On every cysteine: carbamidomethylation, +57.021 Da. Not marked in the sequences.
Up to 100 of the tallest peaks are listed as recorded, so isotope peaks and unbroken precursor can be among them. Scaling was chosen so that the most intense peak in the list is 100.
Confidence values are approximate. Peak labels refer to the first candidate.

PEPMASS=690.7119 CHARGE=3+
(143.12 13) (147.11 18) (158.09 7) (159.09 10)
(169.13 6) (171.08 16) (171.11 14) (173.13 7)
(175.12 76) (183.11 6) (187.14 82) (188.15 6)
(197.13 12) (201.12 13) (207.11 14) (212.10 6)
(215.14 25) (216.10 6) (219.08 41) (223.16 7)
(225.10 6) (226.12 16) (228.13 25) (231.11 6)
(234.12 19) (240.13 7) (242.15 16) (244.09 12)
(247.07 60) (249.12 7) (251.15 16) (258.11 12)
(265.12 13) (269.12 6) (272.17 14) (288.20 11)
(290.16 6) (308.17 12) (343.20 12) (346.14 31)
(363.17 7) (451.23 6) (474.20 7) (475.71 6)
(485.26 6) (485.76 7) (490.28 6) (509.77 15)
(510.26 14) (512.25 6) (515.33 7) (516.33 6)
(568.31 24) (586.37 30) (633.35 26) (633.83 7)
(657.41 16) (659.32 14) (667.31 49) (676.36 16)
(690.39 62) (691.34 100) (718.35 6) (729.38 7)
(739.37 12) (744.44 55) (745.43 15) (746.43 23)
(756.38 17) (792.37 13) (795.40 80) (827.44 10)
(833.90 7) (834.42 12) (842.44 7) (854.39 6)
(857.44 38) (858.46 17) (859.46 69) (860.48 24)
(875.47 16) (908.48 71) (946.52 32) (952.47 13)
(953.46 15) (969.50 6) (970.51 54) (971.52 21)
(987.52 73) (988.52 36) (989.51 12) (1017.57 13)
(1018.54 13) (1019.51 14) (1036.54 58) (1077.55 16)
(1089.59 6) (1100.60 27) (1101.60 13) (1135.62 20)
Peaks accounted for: 158.09 [y1-NH3], 175.12 [y1], 187.14 [a2], 188.15 [a2 isotope], 197.13 [b2-H2O], 215.14 [b2], 343.20 [b3], 485.26 [y9-H2O^2], 485.76 [b8^2], 515.33 [y4], 586.37 [y5], 657.41 [y6], 729.38 [b6], 744.44 [y7], 842.44 [b15^2], 857.44 [b7], 859.46 [y8], 969.50 [y9-H2O], 970.51 [b8], 987.52 [y9], 988.52 [y9 isotope], 1100.60 [y10], 1101.60 [y10 isotope]
Interpretation: TLQEKEQIIQDSAAQLVR - 99%
Molecular formula: C88H152N26O31
Calculated mass: 2069.1117 Da
Backbone bonds with an ion: 13 of 17
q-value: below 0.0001
Organism: Dreissena polymorpha
Precursor neutral mass: 2069.114 Da
Stretches of unproven order: T1-L2, E4-E6, L16-V17

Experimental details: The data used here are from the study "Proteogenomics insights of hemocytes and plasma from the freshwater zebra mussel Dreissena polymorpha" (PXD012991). Organism(s): Dreissena polymorpha. Digestion enzyme: trypsin. The instrument was Q Exactive.